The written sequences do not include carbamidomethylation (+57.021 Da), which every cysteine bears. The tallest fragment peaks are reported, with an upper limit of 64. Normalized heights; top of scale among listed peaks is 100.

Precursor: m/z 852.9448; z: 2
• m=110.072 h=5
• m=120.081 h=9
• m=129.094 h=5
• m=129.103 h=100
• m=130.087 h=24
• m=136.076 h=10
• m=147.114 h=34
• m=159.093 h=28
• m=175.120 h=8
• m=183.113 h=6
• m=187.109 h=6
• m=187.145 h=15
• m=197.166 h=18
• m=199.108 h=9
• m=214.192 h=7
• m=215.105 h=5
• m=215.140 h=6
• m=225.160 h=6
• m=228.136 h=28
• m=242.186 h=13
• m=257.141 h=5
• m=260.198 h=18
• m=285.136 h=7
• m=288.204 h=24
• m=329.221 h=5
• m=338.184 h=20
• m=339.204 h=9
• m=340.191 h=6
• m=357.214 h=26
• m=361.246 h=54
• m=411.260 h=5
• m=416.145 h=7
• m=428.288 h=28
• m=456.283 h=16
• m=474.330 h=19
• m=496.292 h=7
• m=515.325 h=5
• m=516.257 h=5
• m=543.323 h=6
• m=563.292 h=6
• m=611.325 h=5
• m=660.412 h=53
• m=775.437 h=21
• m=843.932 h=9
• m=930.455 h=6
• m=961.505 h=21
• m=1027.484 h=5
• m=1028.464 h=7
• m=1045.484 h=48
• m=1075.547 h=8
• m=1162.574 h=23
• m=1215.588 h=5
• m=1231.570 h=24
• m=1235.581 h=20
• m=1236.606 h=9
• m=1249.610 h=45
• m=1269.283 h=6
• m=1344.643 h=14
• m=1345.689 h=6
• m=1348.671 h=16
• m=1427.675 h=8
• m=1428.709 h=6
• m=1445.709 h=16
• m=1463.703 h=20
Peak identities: y1 +K (147.114); y2 +I (260.198); y3 +T (361.246); y4 +I (474.330); y5 +W (660.412); y6 +D (775.437); y8 +GE (961.505); y9 +N (1075.547); y10 +S (1162.574); y11 +S (1249.610); y12 +V (1348.671); y13 +D (1463.703); b2 +KI (242.186); b3 +D (357.214); b4 +V (456.283); b5 +S (543.323); b9 (930.455); b10 +D (1045.484); b11 +W (1231.570); b12 +I (1344.643); b13 +T (1445.709); y1-H2O (129.103); y1-NH3 (130.087); b2-NH3 (225.160); b3-H2O (339.204); b3-NH3 (340.191); b10-H2O (1027.484); b10-NH3 (1028.464); b13-H2O (1427.675); a2 (214.192); a3 (329.221); a4 (428.288); precursor-H2O^2 (843.932); internal VS (187.109); internal IT-CO (187.145); internal DV (215.105); internal IT (215.140); internal NGED (416.145); imm. W (159.093)
Assignment: KIDVSSNGEDWITIK
Conf.: 0.99
Runners-up: n/a
Modifications: none | Calculated mass: 1703.8730 Da | Precursor mass error: +1.2 ppm | Matched intensity: 77% | Cleavages seen: 12 of 14 | Protein: Neuropilin-1 (NRP1, O14786) | Taxon: Homo sapiens | Neutral mass: 1703.875 Da | Residues the ladder does not order: K1-I2, G8-E9

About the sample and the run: The sample analysed here came from Homo sapiens. The technique used to fragment the peptides was HCD.